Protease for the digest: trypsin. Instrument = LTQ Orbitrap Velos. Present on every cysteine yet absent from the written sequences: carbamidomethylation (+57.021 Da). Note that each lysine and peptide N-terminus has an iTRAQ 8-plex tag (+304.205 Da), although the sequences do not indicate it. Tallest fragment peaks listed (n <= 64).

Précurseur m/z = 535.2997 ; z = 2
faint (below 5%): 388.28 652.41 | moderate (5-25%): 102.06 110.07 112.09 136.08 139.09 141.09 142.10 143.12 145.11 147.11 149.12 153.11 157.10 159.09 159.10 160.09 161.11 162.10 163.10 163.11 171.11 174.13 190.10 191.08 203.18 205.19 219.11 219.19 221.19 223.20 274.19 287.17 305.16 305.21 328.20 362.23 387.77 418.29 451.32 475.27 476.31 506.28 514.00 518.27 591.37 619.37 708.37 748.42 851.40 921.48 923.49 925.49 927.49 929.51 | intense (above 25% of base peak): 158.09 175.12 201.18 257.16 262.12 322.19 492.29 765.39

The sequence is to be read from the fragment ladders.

The precursor is at m/z 535.2997, its charge is 2+, and its neutral mass is 1068.585 Da.

y ladder (C-terminus first), start = water + proton (19.018):
y1 175.12: +156.10 = R
y2 322.19: +147.07 = F
y? 708.37: +386.18 = an open gap
Difference between MH+ and the last y ion: 361.22 = G with the terminal +304.21

b ions in order from the N-terminus, measured from a proton (1.007):
b1 362.23: +361.22 = G with the terminal +304.21
b3 506.28: +144.05 = possibly G + S (order not shown)
b4 619.37: +113.09 = L/I
b5 748.42: +129.05 = E
From: last b ion; to: whole peptide (MH+ - H2O); difference: 303.16 = possibly F + R (order not shown)

From these steps alone: G<144.05>LEFR. Leu and Ile weigh the same, so both are written L.

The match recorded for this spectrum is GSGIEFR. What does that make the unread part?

Gap 144.05 -> SG (144.053)
Total: 1068.587 Da calculated, 1068.585 Da from the precursor.

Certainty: 0.98
Fragment annotation:
immonium E: 102.06
immonium R-NH3: 112.09
y1-NH3: 158.09
y1: 175.12
y2-NH3: 305.16
y2: 322.19
b1: 362.23
b3: 506.28
a4: 591.37
b4: 619.37
y6: 708.37
b5: 748.42